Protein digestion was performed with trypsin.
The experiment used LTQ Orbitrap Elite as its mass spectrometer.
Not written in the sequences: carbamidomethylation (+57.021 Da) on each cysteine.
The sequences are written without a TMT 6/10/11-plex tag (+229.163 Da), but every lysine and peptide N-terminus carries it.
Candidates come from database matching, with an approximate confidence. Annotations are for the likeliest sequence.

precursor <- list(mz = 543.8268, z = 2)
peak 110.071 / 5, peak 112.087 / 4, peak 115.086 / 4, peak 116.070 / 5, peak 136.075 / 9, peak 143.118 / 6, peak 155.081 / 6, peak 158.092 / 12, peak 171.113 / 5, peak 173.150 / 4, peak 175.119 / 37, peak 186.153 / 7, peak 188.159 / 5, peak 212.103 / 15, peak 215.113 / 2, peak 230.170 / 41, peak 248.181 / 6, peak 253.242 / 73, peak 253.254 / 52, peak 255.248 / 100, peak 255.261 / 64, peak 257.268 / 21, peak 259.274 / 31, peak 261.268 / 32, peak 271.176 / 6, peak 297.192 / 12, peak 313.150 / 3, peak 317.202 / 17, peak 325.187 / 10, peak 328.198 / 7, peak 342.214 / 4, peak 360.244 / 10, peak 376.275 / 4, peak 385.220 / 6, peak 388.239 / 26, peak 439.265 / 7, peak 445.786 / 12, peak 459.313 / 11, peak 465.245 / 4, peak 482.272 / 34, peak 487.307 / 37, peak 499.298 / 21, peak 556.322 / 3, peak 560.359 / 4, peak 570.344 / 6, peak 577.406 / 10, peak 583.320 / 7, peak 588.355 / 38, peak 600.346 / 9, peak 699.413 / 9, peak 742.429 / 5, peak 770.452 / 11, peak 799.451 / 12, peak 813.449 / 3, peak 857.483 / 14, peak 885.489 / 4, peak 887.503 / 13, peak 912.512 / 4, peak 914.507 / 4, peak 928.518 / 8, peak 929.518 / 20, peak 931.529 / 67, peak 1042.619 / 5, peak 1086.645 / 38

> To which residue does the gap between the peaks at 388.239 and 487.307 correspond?
The step is 99.068; valine (V) has residue mass 99.068 and matches it.

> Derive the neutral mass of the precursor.
1085.639 Da, calculated as (m/z − 1.00728) × 2.

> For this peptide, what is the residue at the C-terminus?
Arginine, written R.

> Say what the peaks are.
immonium R-NH3 112.087; y1-NH3 158.092; y1 175.119; int PGG 212.103; whole tag 230.170; y2-NH3 271.176; int TPGG 313.150; b1 317.202; int PGGL 325.187; y3-NH3 328.198; a2 360.244; y4-NH3 385.220; b2 388.239; a3 459.313; y5-NH3 482.272; b3 487.307; y5 499.298; a4 560.359; b4-H2O 570.344; y6-NH3 583.320; b4 588.355; y6 600.346; y7 699.413; b6 742.429; y8 770.452; b7 799.451; prec 1086.645

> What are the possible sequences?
{"SAVTPGGLR": "secure, 99%"}

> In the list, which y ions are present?
y1, y5, y6, y7 and y8.

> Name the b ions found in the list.
b1, b2, b3, b4, b6 and b7.

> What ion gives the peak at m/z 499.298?
m/z 499.298 is identified as y5, representing the last 5 residues (PGGLR), charge 1+.

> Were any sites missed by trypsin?
No missed sites.